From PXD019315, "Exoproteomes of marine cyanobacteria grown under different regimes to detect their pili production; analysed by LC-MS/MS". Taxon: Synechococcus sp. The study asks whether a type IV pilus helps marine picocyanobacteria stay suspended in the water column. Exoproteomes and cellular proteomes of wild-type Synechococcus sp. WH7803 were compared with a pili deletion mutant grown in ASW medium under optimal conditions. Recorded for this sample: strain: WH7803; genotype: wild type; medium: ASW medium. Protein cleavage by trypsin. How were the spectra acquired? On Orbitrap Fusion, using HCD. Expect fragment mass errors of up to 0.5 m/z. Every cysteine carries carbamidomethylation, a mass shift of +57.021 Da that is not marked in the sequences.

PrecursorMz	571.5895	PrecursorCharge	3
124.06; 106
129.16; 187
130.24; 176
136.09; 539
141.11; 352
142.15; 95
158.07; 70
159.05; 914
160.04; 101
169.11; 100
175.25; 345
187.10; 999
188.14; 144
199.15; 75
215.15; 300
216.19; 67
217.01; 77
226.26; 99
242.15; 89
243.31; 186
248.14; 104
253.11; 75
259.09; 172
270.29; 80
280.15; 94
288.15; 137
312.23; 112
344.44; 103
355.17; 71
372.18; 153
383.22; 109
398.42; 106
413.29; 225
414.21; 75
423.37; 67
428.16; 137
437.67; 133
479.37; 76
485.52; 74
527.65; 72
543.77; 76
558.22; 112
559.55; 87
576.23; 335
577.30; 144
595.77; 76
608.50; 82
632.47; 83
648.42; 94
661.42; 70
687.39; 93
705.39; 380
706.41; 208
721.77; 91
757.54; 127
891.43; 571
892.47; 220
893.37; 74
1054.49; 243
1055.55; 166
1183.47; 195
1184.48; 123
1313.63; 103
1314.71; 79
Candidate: GETLEEYWEYTHR 0.99
Modifications: none
Calculated mass: 1711.7478 Da
Mass error: -0.7 ppm
Backbone bonds with an ion: 10 of 12
Measured neutral mass: 1711.747 Da
Order taken from the database: G1-E2, L4-E5
Fragment ions: {"imm Y": 136.09, "y1-NH3": 158.07, "b2-H2O": 169.11, "y1": 175.25, "b2": 187.10, "b3": 288.15, "y2": 312.23, "b4-H2O": 383.22, "y3": 413.29, "y3 13C": 414.21, "y7++": 527.65, "y4-H2O": 558.22, "y4": 576.23, "y4 13C": 577.30, "y5-H2O": 687.39, "y5": 705.39, "y5 13C": 706.41, "y6": 891.43, "y6 13C": 892.47, "y7": 1054.49, "y7 13C": 1055.55, "y8": 1183.47, "y8 13C": 1184.48}